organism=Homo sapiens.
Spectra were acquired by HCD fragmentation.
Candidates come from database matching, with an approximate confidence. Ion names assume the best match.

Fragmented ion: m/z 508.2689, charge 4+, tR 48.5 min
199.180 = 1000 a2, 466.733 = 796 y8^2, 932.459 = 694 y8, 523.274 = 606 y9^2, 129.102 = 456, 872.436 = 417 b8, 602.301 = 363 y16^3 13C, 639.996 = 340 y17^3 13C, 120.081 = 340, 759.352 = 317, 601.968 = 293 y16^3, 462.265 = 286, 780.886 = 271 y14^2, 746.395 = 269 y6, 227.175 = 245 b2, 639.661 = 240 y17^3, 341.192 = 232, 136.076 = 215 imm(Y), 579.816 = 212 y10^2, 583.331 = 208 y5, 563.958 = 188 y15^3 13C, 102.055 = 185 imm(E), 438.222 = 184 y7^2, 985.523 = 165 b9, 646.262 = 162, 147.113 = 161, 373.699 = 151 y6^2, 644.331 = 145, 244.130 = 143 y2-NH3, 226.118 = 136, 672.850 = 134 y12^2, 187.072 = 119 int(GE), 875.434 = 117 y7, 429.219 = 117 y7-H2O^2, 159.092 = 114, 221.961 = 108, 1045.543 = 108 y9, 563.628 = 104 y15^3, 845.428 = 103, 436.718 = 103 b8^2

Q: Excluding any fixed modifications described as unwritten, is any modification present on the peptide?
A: No, none.

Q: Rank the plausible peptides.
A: {"LLDKDTGELLGEYKGHKN": "99%"}

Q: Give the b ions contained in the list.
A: b2, b8 and b9.

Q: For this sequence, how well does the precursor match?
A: Theoretical m/z 508.2693; mass error -0.8 ppm.

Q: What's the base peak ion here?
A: The peak at m/z 199.180 belongs to a2, i.e. the first 2 residues (LL), charge 1+, minus CO.

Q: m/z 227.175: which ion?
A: Peak m/z 227.175 -> b2: the first 2 residues (LL), charge 1+.